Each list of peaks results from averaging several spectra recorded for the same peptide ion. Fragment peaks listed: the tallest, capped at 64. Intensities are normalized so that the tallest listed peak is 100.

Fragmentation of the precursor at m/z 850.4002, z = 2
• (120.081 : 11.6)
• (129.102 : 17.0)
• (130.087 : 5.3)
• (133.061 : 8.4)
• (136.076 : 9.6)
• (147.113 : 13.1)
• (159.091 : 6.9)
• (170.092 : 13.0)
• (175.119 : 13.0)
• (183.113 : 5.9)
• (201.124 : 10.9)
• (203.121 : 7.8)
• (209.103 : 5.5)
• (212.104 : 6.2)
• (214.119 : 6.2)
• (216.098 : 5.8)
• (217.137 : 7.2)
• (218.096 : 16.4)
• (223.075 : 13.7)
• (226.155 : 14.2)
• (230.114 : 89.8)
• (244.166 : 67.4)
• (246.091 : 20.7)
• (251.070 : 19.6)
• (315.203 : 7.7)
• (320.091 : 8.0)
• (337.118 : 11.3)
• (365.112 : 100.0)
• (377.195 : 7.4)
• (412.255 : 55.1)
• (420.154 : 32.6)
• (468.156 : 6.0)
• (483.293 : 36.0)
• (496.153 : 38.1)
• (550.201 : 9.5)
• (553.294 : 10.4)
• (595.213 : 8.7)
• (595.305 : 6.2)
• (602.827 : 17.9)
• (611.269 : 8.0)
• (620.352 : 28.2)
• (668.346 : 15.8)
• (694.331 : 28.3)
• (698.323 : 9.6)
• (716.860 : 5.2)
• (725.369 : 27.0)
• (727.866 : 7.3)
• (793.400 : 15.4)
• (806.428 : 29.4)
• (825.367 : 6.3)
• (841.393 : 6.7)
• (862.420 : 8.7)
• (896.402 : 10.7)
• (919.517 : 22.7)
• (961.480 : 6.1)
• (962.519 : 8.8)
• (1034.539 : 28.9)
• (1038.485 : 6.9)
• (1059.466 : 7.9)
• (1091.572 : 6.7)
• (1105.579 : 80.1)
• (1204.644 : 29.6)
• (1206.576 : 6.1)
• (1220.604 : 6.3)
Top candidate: C(triox)VNMVADLWHAPAPK (confident)
Chemical formula: C74H114N20O22S2
Theoretical neutral mass: 1698.7858 Da
Backbone bonds with an ion: 13 of 14
Peak identities:
• (120.081 : 11.6) <?>
• (129.102 : 17.0) <y1-18>
• (130.087 : 5.3) <y1-17>
• (133.061 : 8.4) <?>
• (136.076 : 9.6) <?>
• (147.113 : 13.1) <y1>
• (159.091 : 6.9) <immonium W>
• (170.092 : 13.0) <?>
• (175.119 : 13.0) <?>
• (183.113 : 5.9) <?>
• (201.124 : 10.9) <?>
• (203.121 : 7.8) <?>
• (209.103 : 5.5) <int HA>
• (212.104 : 6.2) <?>
• (214.119 : 6.2) <int VN>
• (216.098 : 5.8) <?>
• (217.137 : 7.2) <?>
• (218.096 : 16.4) <int NM-28>
• (223.075 : 13.7) <a2>
• (226.155 : 14.2) <y2-18>
• (230.114 : 89.8) <?>
• (244.166 : 67.4) <y2>
• (246.091 : 20.7) <int NM>
• (251.070 : 19.6) <b2>
• (315.203 : 7.7) <y3>
• (320.091 : 8.0) <?>
• (337.118 : 11.3) <a3>
• (365.112 : 100.0) <b3>
• (377.195 : 7.4) <int HAPA>
• (412.255 : 55.1) <y4>
• (420.154 : 32.6) <?>
• (468.156 : 6.0) <a4>
• (483.293 : 36.0) <y5>
• (496.153 : 38.1) <b4>
• (550.201 : 9.5) <?>
• (553.294 : 10.4) <y10^2>
• (595.213 : 8.7) <?>
• (595.305 : 6.2) <?>
• (602.827 : 17.9) <y11^2>
• (611.269 : 8.0) <?>
• (620.352 : 28.2) <y6>
• (668.346 : 15.8) <y12^2>
• (694.331 : 28.3) <?>
• (698.323 : 9.6) <?>
• (716.860 : 5.2) <y13-17^2>
• (725.369 : 27.0) <y13^2>
• (727.866 : 7.3) <?>
• (793.400 : 15.4) <?>
• (806.428 : 29.4) <y7>
• (825.367 : 6.3) <?>
• (841.393 : 6.7) <p-18^2>
• (862.420 : 8.7) <?>
• (896.402 : 10.7) <?>
• (919.517 : 22.7) <y8>
• (961.480 : 6.1) <?>
• (962.519 : 8.8) <?>
• (1034.539 : 28.9) <y9>
• (1038.485 : 6.9) <?>
• (1059.466 : 7.9) <?>
• (1091.572 : 6.7) <?>
• (1105.579 : 80.1) <y10>
• (1204.644 : 29.6) <y11>
• (1206.576 : 6.1) <?>
• (1220.604 : 6.3) <?>

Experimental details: The biological material was derived from Escherichia coli. For these spectra the fragmentation method was HCD.